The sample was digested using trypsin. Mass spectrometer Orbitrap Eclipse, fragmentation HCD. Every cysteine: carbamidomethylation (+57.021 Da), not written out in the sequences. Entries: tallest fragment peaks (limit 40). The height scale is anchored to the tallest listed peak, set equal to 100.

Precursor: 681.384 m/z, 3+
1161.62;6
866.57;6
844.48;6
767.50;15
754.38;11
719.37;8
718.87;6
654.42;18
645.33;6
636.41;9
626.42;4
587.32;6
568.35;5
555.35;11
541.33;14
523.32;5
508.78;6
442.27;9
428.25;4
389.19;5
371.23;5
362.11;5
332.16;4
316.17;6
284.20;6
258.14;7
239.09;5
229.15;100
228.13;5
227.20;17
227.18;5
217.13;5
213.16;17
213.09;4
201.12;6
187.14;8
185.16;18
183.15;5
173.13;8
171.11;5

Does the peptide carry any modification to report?
No, none to report.

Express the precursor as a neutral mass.
2041.130 Da, from (m/z − 1.00728) × 3.

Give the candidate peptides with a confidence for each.
VLASGLLLVTGPFALNSCPL (0.99)

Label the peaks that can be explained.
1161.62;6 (?)
866.57;6 (b9+)
844.48;6 (?)
767.50;15 (b8+)
754.38;11 (?)
719.37;8 (?)
718.87;6 (?)
654.42;18 (b7+)
645.33;6 (?)
636.41;9 (b7-H2O+)
626.42;4 (a7+)
587.32;6 (?)
568.35;5 (?)
555.35;11 (?)
541.33;14 (b6+)
523.32;5 (b6-H2O+)
508.78;6 (?)
442.27;9 (?)
428.25;4 (b5+)
389.19;5 (y3+)
371.23;5 (b4+)
362.11;5 (internal NSC)
332.16;4 (?)
316.17;6 (internal PFA)
284.20;6 (b3+)
258.14;7 (internal SGL)
239.09;5 (?)
229.15;100 (y2+)
228.13;5 (internal LN)
227.20;17 (?)
227.18;5 (internal LL)
217.13;5 (?)
213.16;17 (b2+)
213.09;4 (?)
201.12;6 (internal VT)
187.14;8 (?)
185.16;18 (a2+)
183.15;5 (?)
173.13;8 (internal VT-CO)
171.11;5 (internal GL)

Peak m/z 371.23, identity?
m/z 371.23 is identified as b4+, representing the first 4 residues (VLAS), charge 1+.

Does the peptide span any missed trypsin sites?
Missed sites: 0.

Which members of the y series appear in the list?
y2 and y3.